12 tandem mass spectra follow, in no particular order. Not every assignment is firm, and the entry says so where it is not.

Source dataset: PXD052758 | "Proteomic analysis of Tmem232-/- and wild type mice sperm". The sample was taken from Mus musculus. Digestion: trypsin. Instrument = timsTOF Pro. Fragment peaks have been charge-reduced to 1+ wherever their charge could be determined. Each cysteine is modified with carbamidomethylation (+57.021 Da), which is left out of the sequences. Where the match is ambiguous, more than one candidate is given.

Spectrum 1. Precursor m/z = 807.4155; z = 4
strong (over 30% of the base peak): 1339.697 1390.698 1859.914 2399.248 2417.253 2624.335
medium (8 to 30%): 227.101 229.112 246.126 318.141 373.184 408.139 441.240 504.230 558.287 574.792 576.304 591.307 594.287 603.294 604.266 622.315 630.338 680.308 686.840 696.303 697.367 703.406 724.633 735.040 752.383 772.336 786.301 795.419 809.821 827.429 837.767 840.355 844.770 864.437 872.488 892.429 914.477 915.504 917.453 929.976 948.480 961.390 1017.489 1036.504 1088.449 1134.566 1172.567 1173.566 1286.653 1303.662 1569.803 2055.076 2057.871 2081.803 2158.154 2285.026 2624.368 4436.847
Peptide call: CIVMVPQWGTHQTVHLPSQLPQHEYLK
P(correct): 0.90
Fragment ions: 914.477 y(7), 1339.697 y(11), 795.419 y(13)^2, 2055.076 y(17), 2399.248 y(20), 2624.335 y(22), 373.184 b(3), 504.230 b(4), 603.294 b(5), 1172.567 b(10), 1036.504 b(18)^2, 1303.662 y(22)-H2O^2, 246.126 a(2)

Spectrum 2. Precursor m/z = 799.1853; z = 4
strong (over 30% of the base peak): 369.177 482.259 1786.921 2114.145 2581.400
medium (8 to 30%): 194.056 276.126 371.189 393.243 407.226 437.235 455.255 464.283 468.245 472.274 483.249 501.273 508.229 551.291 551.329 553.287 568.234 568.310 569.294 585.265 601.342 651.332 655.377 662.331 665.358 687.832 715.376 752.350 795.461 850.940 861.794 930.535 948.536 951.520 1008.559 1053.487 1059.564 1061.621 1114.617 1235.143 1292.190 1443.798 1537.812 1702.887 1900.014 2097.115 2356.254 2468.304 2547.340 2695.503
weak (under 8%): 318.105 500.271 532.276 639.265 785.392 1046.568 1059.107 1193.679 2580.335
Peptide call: GELSIIPQEITLLSPCLHMLPHLHFGLK
P(correct): 0.90
Fragment ions: 464.283 y(4), 601.342 y(5), 948.536 y(8), 1061.621 y(9), 665.358 y(11)^2, 1786.921 y(15), 1900.014 y(16), 2114.145 y(18), 2356.254 y(20), 2581.400 y(22), 500.271 b(5), 2097.115 y(18)-NH3, 369.177 b(4)-H2O, 482.259 b(5)-H2O, 472.274 a(5), 371.189 QEI internal, 468.245 IPQE internal, 508.229 PCLH internal, 569.294 PQEIT internal, 752.350 PCLHML internal

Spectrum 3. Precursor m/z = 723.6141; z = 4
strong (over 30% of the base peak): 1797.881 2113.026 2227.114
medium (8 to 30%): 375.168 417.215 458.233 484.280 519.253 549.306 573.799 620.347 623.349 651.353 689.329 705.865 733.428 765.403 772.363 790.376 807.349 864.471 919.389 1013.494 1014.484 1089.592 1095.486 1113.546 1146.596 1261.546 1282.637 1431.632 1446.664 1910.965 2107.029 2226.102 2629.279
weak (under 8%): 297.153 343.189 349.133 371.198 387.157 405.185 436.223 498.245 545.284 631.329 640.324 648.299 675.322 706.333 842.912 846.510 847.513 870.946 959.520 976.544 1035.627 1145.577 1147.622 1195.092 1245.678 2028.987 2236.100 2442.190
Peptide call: VFANAYLSDLGGCIKALKYCAGWADK
P(correct): 0.90
Fragment ions: 519.253 y(4), 807.349 y(7), 1282.637 y(11), 705.865 y(12)^2, 870.946 y(15)^2, 1797.881 y(16), 1910.965 y(17), 1013.494 y(18)^2, 2113.026 y(19), 2226.102 y(20), 1113.546 y(20)^2, 1195.092 y(21)^2, 2442.190 y(22)-H2O, 2227.114 b(20)-H2O

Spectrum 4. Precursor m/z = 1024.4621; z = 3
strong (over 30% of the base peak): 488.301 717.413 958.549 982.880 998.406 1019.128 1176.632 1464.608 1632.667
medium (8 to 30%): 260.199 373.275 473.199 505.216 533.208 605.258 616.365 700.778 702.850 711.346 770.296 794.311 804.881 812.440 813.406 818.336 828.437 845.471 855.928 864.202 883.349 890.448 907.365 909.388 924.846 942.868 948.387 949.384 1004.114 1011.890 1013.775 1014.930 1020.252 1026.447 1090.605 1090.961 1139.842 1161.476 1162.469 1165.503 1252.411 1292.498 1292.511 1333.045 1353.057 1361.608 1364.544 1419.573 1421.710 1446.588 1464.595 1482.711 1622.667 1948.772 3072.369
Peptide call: DHSVDESLDYMATWNMSMLQTQDIIK
P(correct): 0.99
Fragment ions: 260.199 y(2), 373.275 y(3), 488.301 y(4), 616.365 y(5), 717.413 y(6), 845.471 y(7), 958.549 y(8), 1176.632 y(10), 1421.710 y(12), 890.448 y(15)^2, 770.296 b(7), 998.406 b(9), 1161.476 b(10), 1292.511 b(11), 1464.595 b(13), 948.387 b(16)^2, 828.437 y(7)-NH3, 702.850 y(12)-NH3^2, 1446.588 b(13)-H2O, 1632.667 b(14)-H2O, 982.880 b(17)-H2O^2, 473.199 QTQD internal, 1162.469 b(10) isotope

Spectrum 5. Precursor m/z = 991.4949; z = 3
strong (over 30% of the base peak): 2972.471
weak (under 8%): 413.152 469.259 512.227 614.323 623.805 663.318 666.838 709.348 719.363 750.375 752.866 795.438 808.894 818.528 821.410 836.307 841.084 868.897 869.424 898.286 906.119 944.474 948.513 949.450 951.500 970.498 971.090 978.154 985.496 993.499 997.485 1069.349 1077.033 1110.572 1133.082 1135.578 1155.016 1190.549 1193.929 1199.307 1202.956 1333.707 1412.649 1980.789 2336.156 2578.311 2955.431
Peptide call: AADHLEALAAIEDFFLEHETLVTSMAK
P(correct): 0.60
Lower-ranked matches: VCEHLNLLEKDYFGLLFQDHPEQK, probability 0.05
Fragment ions under the best match: 1133.082 y(20)^2, 2336.156 y(21), 2578.311 y(23), 821.410 b(8), 997.485 b(18)^2, 985.496 precursor-H2O^3, 2972.471 precursor

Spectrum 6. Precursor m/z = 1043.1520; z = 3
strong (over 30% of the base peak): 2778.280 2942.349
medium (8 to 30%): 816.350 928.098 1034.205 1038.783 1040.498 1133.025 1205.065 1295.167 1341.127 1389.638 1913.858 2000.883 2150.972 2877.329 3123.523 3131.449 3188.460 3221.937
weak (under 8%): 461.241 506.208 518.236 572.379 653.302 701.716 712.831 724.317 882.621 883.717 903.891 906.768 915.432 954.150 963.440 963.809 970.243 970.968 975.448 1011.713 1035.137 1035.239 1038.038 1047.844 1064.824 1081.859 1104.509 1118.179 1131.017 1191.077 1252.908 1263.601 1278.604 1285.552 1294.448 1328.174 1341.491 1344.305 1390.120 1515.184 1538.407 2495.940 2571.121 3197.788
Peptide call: VSYPLCFIFSSPVGCKPEQQM(ox)MYAGSK
P(correct): 0.35
Lower-ranked matches: VSYPLCFIFSSPVGCKPEQQMM(ox)YAGSK, probability 0.25
Fragment ions under the best match: 1285.552 y(11), 1913.858 y(17), 2000.883 y(18), 1131.017 y(20)^2, 1341.127 y(23)^2, 2778.280 y(24), 1389.638 y(24)^2, 2877.329 b(25)-NH3, 461.241 SYPL internal

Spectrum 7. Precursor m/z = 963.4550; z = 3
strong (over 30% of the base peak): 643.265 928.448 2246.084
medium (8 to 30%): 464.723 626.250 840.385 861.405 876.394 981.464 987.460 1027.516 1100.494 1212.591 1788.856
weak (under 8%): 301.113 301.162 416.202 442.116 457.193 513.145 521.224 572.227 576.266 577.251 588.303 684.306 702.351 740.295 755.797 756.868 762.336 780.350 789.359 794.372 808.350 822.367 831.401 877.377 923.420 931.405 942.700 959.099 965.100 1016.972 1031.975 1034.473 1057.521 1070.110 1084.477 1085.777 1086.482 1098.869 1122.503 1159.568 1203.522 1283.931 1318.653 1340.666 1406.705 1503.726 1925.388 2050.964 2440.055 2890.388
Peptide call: DINDNAPVFNPSTYQGQVPENEVNAR
P(correct): 0.90
Fragment ions: 588.303 y(5), 702.351 y(6), 831.401 y(7), 416.202 y(7)^2, 928.448 y(8), 464.723 y(8)^2, 1027.516 y(9), 1212.591 y(11), 1340.666 y(12), 1503.726 y(13), 1788.856 y(16), 2246.084 y(20), 572.227 b(5), 643.265 b(6), 1100.494 b(10), 794.372 y(14)-NH3^2, 1016.972 y(18)-NH3^2, 626.250 b(6)-NH3, 822.367 b(8)-NH3, 301.113 DNA internal

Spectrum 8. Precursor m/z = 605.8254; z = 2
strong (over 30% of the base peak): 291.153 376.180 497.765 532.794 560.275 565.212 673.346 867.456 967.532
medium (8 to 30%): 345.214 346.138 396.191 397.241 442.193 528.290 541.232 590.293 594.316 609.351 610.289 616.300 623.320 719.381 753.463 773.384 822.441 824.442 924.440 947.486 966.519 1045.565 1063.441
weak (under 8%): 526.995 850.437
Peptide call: FPVDIFFTPK
P(correct): 0.90
Fragment ions: 345.214 y(3), 867.456 y(7), 966.519 y(8), 719.381 b(6), 850.437 y(7)-NH3, 1045.565 y(9)-H2O, 396.191 FFT internal

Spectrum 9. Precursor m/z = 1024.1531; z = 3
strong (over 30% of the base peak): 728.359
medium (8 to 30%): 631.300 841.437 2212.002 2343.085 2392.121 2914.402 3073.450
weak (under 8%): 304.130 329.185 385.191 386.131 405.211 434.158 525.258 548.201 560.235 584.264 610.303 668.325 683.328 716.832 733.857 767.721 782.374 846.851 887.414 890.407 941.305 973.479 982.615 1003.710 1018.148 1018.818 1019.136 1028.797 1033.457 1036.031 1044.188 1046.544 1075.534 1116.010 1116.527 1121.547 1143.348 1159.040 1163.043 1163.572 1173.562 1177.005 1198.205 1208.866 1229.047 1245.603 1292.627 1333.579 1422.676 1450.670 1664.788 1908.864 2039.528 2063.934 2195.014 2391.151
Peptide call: SKPMDFSAGSNQTVLTDESSFLPPEETR
P(correct): 0.90
Fragment ions: 405.211 y(3), 631.300 y(5), 728.359 y(6), 841.437 y(7), 1075.534 y(9), 1450.670 b(14), 782.374 b(15)^2, 1664.788 b(16), 890.407 b(17)^2, 1908.864 b(18), 2343.085 b(22), 1333.579 b(13)-H2O, 716.832 b(14)-H2O^2, 1033.457 b(20)-NH3^2, 2212.002 b(21)-H2O, 1163.043 b(22)-H2O^2, 1018.148 precursor-H2O^3

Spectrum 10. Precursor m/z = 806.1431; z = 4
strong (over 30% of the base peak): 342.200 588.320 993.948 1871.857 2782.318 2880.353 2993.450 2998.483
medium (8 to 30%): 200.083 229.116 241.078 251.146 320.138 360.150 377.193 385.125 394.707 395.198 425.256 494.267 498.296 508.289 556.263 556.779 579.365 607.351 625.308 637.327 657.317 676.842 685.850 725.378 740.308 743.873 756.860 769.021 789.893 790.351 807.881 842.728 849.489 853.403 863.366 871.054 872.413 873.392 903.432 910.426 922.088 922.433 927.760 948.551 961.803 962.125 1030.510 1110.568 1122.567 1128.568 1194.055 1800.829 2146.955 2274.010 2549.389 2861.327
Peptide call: DILVGLSHLESADAGEEDLEQQFHYHLR
P(correct): 0.99
Fragment ions: 425.256 y(3), 588.320 y(4), 725.378 y(5), 1128.568 y(8), 685.850 y(10)^2, 807.881 y(12)^2, 872.413 y(13)^2, 1800.829 y(14), 1871.857 y(15), 993.948 y(16)^2, 2274.010 y(19), 1194.055 y(20)^2, 871.054 y(22)^3, 927.760 y(24)^3, 2880.353 y(25), 2993.450 y(26), 229.116 b(2), 342.200 b(3), 498.296 b(5), 948.551 b(9), 676.842 y(10)-H2O^2

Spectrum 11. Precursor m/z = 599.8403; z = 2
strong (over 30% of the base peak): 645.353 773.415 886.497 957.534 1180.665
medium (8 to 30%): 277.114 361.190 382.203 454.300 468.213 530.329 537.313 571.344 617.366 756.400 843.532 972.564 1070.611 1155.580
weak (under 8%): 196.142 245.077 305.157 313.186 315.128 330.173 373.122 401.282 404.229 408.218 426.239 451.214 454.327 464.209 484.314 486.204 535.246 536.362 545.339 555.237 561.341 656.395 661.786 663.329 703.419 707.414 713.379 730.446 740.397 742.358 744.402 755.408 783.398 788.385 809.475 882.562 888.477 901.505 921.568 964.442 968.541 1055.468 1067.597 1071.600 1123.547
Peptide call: QLALQDELLR
P(correct): 0.99
Fragment ions: 401.282 y(3), 530.329 y(4), 645.353 y(5), 773.415 y(6), 886.497 y(7), 957.534 y(8), 1070.611 y(9), 313.186 b(3), 755.408 y(6)-H2O, 245.077 DE internal

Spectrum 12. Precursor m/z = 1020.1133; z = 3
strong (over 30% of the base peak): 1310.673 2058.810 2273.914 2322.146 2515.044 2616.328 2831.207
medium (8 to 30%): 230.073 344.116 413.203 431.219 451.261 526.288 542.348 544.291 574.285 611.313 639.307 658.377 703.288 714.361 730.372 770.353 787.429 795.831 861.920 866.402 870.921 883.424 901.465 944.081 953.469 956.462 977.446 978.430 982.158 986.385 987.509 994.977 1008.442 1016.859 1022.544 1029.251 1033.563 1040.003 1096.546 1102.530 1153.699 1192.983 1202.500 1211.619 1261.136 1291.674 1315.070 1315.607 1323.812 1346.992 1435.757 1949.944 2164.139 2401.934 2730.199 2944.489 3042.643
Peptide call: DLTTLLEDVSSMYEGCCEGDVVHCIR
P(correct): 0.90
Fragment ions: 795.831 y(13)^2, 986.385 y(16)^2, 2058.810 y(17), 2401.934 y(20), 2515.044 y(21), 944.081 y(24)^3, 431.219 b(4), 544.291 b(5), 901.465 b(8), 1192.983 y(20)-NH3^2, 413.203 b(4)-H2O, 526.288 b(5)-H2O, 883.424 b(8)-H2O